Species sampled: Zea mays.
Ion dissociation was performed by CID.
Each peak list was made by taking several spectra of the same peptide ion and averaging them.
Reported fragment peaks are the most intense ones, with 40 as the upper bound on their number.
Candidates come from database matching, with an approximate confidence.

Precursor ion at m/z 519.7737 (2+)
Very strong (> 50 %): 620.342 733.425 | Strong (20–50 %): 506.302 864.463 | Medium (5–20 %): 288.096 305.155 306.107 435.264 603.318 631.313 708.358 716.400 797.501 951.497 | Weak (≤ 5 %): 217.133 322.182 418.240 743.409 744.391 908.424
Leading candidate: SSMLNALFR
Confidence: firm
Chemical formula: C45H75N13O13S | Theoretical neutral mass: 1037.5328 Da | Bond coverage: 7 of 8 | Order not fixed by the main ion series: F8-R9
Fragment matches: 620.342 (y(5)+), 733.425 (y(6)+), 864.463 (y(7)+), 506.302 (y(4)+), 435.264 (y(3)+), 603.318 (y(5)-NH3+), 288.096 (b(3)-H2O+), 716.400 (y(6)-NH3+), 306.107 (b(3)+), 951.497 (y(8)+), 305.155 (y(2)-NH3+), 322.182 (y(2)+), 418.240 (y(3)-NH3+)